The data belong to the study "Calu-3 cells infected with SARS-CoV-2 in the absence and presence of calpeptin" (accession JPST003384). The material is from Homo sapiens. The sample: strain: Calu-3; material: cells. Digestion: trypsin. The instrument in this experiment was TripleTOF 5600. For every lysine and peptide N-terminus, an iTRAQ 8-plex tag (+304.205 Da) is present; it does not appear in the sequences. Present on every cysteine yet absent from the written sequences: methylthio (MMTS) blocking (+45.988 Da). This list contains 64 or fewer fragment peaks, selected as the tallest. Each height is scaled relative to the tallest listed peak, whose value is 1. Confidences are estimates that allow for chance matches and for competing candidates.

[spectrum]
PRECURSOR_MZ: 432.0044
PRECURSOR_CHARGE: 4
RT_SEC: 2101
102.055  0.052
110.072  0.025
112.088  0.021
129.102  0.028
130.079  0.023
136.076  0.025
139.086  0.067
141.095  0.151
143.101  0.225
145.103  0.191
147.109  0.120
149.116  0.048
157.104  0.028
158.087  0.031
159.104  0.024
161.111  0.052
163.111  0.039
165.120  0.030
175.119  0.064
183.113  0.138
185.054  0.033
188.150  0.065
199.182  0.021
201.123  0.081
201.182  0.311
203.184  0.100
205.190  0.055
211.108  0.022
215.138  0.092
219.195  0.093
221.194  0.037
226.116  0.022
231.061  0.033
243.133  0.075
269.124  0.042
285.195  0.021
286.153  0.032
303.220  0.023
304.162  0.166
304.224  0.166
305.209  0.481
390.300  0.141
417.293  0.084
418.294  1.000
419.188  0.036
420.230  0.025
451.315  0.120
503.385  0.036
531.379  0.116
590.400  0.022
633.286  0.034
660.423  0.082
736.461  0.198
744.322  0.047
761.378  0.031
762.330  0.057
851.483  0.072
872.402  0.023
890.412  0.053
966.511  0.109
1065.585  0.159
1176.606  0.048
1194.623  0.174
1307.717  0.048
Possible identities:
- LIEVDDERK	confident
Modified residues: only the fixed ones | Formula: C61[13C]14H129N19[15N]2O24 | Precursor error: -2.6 ppm | Cleavages seen: 7 of 8 | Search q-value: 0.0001 | Protein match: Small ribosomal subunit protein eS6 (RPS6, P62753) | Protein's organism: Homo sapiens | Precursor neutral mass: 1723.988 Da | Residues the ladder does not order: E7-R8
Ions assigned: y1 at 451.315, y3 at 736.461, y4 at 851.483, y5 at 966.511, y6 at 1065.585, y7 at 1194.623, y8 at 1307.717, b1 at 418.294, b2 at 531.379, b3 at 660.423, y2-NH3 at 590.400, y7-H2O at 1176.606, a1 at 390.300, a2 at 503.385, immonium E at 102.055, immonium R-NH3 at 112.088, whole tag at 305.209